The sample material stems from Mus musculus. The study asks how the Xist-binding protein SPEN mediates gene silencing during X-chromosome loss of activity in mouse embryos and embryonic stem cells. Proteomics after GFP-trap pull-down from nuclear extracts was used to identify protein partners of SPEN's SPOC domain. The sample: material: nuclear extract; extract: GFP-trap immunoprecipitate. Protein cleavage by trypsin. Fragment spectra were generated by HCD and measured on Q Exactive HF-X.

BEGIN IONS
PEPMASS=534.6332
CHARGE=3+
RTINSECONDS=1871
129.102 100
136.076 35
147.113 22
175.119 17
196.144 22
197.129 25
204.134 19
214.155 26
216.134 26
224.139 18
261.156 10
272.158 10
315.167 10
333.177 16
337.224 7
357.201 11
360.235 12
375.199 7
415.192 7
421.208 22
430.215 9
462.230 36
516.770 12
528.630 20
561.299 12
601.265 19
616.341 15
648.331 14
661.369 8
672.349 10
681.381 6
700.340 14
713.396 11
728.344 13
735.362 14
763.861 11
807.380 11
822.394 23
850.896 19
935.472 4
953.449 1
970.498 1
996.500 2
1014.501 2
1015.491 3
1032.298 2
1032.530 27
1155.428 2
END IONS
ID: QLISKPLSSSVSNNK (confidence 99%)
Modifications: none
Calculated mass: 1600.8784 Da
Precursor mass error: -0.4 ppm
Matched intensity: 48%
Bonds covered: 10 of 14
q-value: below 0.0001
Protein: YTH domain-containing protein 1 (Ythdc1, E9Q5K9)
Location: 68-82
Protein's organism: Mus musculus
Peaks accounted for: 129.102 -> y1-H2O, 462.230 -> y4, 1032.530 -> y10, 214.155 -> a2, 822.394 -> y8, 147.113 -> y1, 528.630 -> precursor-H2O 3+, 224.139 -> b2-H2O, 648.331 -> y6, 735.362 -> y7, 516.770 -> y10 2+, 561.299 -> y5, 261.156 -> y2, 375.199 -> y3, 337.224 -> b3-H2O, 415.192 -> VSNN internal, 935.472 -> y9